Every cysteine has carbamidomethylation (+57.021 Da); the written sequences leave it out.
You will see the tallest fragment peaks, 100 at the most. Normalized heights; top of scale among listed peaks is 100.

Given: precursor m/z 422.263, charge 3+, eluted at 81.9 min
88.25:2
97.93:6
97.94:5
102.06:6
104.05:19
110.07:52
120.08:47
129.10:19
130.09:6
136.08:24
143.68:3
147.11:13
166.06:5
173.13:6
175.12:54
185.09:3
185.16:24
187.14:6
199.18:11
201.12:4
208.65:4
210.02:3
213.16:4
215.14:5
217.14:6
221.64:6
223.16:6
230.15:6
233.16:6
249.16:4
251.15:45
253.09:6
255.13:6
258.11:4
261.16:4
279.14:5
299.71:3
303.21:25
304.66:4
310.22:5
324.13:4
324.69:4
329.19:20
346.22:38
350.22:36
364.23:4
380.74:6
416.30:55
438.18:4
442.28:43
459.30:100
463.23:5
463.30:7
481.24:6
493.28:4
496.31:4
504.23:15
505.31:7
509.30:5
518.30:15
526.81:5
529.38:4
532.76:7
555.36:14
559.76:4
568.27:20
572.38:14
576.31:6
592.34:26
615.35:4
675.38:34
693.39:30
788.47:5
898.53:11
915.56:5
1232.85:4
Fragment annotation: 175.12 -> y1 +R, 346.22 -> y2 +K[Carbamyl], 459.30 -> y3 +L, 230.15 -> y3^2, 572.38 -> y4 +L, 915.56 -> y7 +LET, 526.81 -> y8^2 +H, 213.16 -> b2 +VI, 350.22 -> b3 +H, 463.30 -> b4 +L, 592.34 -> b5 +E, 693.39 -> b6 +T, 329.19 -> y2-NH3, 442.28 -> y3-NH3, 221.64 -> y3-NH3^2, 555.36 -> y4-NH3, 898.53 -> y7-NH3, 518.30 -> y8-NH3^2, 675.38 -> b6-H2O, 788.47 -> b7-H2O, 185.16 -> a2, 187.14 -> internal-TL-CO, 215.14 -> internal-TL, 223.16 -> internal-IH-CO, 251.15 -> internal-IH, 481.24 -> internal-HLET, 493.28 -> internal-IHLE, 102.06 -> immonium E, 110.07 -> immonium H
Proposed peptide: VIHLETLLK[Carbamyl]R
Reliability: very likely, 90%
Runners-up: n/a
PTMs: carbamylation on K9
Calculated mass: 1263.7663 Da
Share of listed intensity explained: 60%
Order not shown by the fragments: V1-I2

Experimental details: The material is from Nematostella vectensis. The digest was prepared with trypsin. MS instrument: Q Exactive | fragmentation: HCD.